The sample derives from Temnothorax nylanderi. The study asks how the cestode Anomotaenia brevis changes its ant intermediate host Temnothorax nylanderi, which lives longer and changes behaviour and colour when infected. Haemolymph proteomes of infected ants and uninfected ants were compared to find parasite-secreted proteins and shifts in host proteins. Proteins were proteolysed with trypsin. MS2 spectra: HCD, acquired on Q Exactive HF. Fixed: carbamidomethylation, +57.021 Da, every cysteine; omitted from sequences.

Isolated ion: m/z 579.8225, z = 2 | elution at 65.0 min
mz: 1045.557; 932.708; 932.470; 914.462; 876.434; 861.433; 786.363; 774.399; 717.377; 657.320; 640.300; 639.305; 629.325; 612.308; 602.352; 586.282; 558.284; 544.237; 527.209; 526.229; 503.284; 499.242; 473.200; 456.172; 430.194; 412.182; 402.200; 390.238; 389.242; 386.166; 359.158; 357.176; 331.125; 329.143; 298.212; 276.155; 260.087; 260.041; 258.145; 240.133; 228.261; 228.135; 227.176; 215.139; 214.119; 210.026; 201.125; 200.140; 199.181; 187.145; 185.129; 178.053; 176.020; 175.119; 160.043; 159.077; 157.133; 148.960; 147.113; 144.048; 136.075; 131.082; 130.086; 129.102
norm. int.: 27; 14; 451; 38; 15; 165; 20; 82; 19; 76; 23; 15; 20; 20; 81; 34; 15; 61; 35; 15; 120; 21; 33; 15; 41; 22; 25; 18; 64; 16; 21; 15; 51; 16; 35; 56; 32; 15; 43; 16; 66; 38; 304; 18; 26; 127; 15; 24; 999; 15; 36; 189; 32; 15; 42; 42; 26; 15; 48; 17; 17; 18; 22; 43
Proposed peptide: LIASGDVNIEK
Estimated probability: 99%
Not ruled out: none close
Modified residues: none
Monoisotopic mass: 1157.6292 Da
Bond coverage: 10 of 10
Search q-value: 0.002
Termini: one end was not made by the enzyme
Order not shown by the fragments: none
Peak assignments:
- y1, 147.113
- y2, 276.155
- y3, 389.242
- y4, 503.284
- y5, 602.352
- y6, 717.377
- y7, 774.399
- y8, 861.433
- y9, 932.470
- y10, 1045.557
- b2, 227.176
- b3, 298.212
- y1-H2O, 129.102
- y1-NH3, 130.086
- y2-H2O, 258.145
- y9-H2O, 914.462
- a2, 199.181
- internal AS-CO, 131.082
- internal IA-CO, 157.133
- internal AS, 159.077
- internal IA, 185.129
- internal NI-CO, 200.140
- internal VN, 214.119
- internal NI, 228.135
- internal SGD, 260.087
- internal DVN, 329.143
- internal ASGD, 331.125
- internal NIE, 357.176
- internal SGDV, 359.158
- internal GDVN, 386.166